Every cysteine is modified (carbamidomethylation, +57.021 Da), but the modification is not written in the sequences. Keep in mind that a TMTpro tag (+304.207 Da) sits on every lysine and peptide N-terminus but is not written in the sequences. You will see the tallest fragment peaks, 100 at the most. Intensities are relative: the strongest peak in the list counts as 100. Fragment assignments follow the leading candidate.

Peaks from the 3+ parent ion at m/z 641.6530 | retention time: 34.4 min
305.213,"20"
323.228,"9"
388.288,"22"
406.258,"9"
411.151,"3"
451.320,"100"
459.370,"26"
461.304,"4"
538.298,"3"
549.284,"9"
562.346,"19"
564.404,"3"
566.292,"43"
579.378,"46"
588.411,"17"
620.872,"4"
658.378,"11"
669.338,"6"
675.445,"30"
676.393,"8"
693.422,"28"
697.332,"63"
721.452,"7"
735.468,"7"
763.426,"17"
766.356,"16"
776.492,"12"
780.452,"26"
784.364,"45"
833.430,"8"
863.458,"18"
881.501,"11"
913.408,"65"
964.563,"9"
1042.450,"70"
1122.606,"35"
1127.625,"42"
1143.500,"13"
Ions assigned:
- 451.320: y1
- 579.378: y2
- 693.422: y3
- 780.452: y4
- 881.501: y5
- 406.258: b1
- 566.292: b2
- 697.332: b3
- 784.364: b4
- 913.408: b5
- 1042.450: b6
- 1143.500: b7
- 562.346: y2-NH3
- 676.393: y3-NH3
- 763.426: y4-NH3
- 766.356: b4-H2O
- 538.298: a2
- 669.338: a3
- 305.213: cleaved tag
Putative peptide: TCMSEETSNQK, 99%
Modifications: only the fixed ones
Elemental formula: C65[13C]14H133N17[15N]4O29S2
Calculated monoisotopic mass: 1921.9371 Da
Intensity explained: 69%
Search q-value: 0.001
From protein: Vascular endothelial zinc finger 1 (VEZF1, Q14119)
Protein's organism: Homo sapiens
Precursor neutral mass: 1921.937 Da
Residues whose order the peaks leave open: none

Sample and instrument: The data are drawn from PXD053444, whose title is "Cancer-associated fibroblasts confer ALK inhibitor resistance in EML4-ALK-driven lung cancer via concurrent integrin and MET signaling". Species of origin: Homo sapiens. Proteins were cut into peptides with trypsin. Instrument used: Q Exactive.